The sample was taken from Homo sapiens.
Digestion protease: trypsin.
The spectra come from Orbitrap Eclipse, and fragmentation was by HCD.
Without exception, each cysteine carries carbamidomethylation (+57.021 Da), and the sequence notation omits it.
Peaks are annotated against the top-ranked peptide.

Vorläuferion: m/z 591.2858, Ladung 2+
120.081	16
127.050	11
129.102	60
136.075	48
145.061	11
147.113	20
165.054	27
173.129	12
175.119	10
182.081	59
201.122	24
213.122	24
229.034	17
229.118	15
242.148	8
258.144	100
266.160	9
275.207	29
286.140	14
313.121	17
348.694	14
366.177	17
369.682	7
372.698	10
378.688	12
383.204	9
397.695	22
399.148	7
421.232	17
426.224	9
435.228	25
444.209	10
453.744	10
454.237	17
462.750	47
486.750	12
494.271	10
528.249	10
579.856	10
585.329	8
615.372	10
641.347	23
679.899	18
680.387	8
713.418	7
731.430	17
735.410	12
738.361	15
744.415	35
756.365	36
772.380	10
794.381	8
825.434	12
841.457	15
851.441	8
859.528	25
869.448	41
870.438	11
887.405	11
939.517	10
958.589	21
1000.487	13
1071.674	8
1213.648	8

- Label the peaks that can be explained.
  182.081 y1 +Y, 313.121 y2 +M, 229.118 b2 +LD, 366.177 b3 +H, 494.271 b4 +K, 756.365 b6 +FD, 378.688 b6^2+, 869.448 b7 +L, 435.228 b7^2+, 1000.487 b8 +M, 738.361 b6-H2O, 369.682 b6-H2O^2+, 851.441 b7-H2O, 426.224 b7-H2O^2+, 201.122 a2, 841.457 a7, 120.081 imm(F), 136.075 imm(Y)

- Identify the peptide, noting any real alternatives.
  LDHKFDLMY (99%)

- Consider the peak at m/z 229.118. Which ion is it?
  The ion b2 accounts for m/z 229.118: the first 2 residues (LD), charge 1+.

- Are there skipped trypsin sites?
  1, located after K4.

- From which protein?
  Tubulin alpha chain-like 3 (TUBAL3, A6NHL2), residues 398 to 406; number of other genes with the same peptide: 6.

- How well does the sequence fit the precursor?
  Computed m/z 591.2866, giving -1.4 ppm error.